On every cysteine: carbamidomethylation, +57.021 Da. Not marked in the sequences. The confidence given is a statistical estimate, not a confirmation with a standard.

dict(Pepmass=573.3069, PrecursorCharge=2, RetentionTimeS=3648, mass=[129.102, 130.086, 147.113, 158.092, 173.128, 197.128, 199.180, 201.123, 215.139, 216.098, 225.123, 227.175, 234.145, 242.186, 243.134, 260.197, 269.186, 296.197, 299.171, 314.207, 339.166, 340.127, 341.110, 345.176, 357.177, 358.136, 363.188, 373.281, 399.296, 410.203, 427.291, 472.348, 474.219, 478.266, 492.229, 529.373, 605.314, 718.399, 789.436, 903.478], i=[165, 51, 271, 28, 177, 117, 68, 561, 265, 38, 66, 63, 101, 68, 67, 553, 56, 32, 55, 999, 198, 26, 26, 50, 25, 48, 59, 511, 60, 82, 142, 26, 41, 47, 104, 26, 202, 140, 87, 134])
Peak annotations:
147.113,y1
234.145,y2
363.188,y3
492.229,y4
605.314,y5
718.399,y6
789.436,y7
903.478,y8
243.134,b2
357.177,b3
129.102,y1-H2O
130.086,y1-NH3
345.176,y3-H2O
474.219,y4-H2O
225.123,b2-H2O
339.166,b3-H2O
410.203,b4-H2O
215.139,a2
299.171,int(LNA)
Ranked matches:
* ELNALLEESK	99%
Modified residues: none
Calculated mass: 1144.5976 Da
Precursor mass error: +1.5 ppm
Matched intensity: 37%
Backbone bonds with an ion: 8 of 9
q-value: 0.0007
Source protein: E3 SUMO-protein ligase RanBP2-like (LOC113492734, A0A7E5VD10)
Species: Trichoplusia ni
Order not fixed by the main ion series: E1-L2

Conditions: Taxonomy: Trichoplusia ni. Conditions of this sample: strain: High Five cells; material: purified recombinant human UBR4/KCMF1/CALM1 complex with copurified insect proteins; extract: HisTrap affinity and size-exclusion purification. enzyme=trypsin. Fragmentation was carried out by HCD, with Orbitrap Exploris 480 as the instrument.